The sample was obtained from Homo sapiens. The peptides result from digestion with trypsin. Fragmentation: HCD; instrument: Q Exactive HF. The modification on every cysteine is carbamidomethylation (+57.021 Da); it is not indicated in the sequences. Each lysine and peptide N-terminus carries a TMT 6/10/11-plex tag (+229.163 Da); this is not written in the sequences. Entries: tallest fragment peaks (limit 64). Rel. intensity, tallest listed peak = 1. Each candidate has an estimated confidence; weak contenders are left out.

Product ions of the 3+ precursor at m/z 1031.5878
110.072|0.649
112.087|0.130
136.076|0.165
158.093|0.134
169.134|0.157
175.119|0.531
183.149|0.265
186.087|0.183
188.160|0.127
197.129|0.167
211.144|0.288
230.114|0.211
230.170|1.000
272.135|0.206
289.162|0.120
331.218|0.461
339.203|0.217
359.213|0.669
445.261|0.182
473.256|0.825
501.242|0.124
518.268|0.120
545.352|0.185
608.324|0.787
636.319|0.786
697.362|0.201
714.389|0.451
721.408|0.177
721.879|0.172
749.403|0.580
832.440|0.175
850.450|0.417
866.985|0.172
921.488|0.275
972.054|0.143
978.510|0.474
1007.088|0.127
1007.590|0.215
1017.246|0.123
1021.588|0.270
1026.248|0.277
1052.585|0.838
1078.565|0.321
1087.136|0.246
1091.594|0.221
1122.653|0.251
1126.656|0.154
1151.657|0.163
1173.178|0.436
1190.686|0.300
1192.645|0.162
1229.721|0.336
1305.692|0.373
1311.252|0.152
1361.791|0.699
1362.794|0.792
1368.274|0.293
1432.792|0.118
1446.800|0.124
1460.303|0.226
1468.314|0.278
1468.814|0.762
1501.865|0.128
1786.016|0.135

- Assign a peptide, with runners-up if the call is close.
  ENYLTAGLTVGQVRPLVPLQPVTQNR - 99%

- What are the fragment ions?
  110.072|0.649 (?)
112.087|0.130 (imm. R-NH3)
136.076|0.165 (imm. Y)
158.093|0.134 (y1-NH3+)
169.134|0.157 (int. VP-CO)
175.119|0.531 (y1+)
183.149|0.265 (int. PL-CO)
186.087|0.183 (int. GQ)
188.160|0.127 (?)
197.129|0.167 (int. VP)
211.144|0.288 (int. PL)
230.114|0.211 (int. TQ)
230.170|1.000 (intact tag)
272.135|0.206 (y2-NH3+)
289.162|0.120 (y2+)
331.218|0.461 (a1+)
339.203|0.217 (int. PLQ)
359.213|0.669 (b1+)
445.261|0.182 (a2+)
473.256|0.825 (b2+)
501.242|0.124 (y4-NH3+)
518.268|0.120 (y4+)
545.352|0.185 (?)
608.324|0.787 (a3+)
636.319|0.786 (b3+)
697.362|0.201 (y6-NH3+)
714.389|0.451 (y6+)
721.408|0.177 (a4+)
721.879|0.172 (?)
749.403|0.580 (b4+)
832.440|0.175 (b5-H2O+)
850.450|0.417 (b5+)
866.985|0.172 (?)
921.488|0.275 (b6+)
972.054|0.143 (?)
978.510|0.474 (b7+)
1007.088|0.127 (?)
1007.590|0.215 (?)
1017.246|0.123 (?)
1021.588|0.270 (?)
1026.248|0.277 (?)
1052.585|0.838 (y9+)
1078.565|0.321 (?)
1087.136|0.246 (?)
1091.594|0.221 (b8+)
1122.653|0.251 (?)
1126.656|0.154 (?)
1151.657|0.163 (y10+)
1173.178|0.436 (?)
1190.686|0.300 (?)
1192.645|0.162 (b9+)
1229.721|0.336 (?)
1305.692|0.373 (?)
1311.252|0.152 (?)
1361.791|0.699 (y12+)
1362.794|0.792 (y12+ iso1)
1368.274|0.293 (?)
1432.792|0.118 (?)
1446.800|0.124 (?)
1460.303|0.226 (?)
1468.314|0.278 (?)
1468.814|0.762 (?)
1501.865|0.128 (?)
1786.016|0.135 (?)

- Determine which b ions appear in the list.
  b1, b2, b3, b4, b5, b6, b7, b8 and b9.

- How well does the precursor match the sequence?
  The calculated m/z comes out at 1031.5854, for an error of +2.3 ppm.

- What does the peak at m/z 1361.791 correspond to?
  The peak at m/z 1361.791 comes from y12+, that is, the last 12 residues (PLVPLQPVTQNR), charge 1+.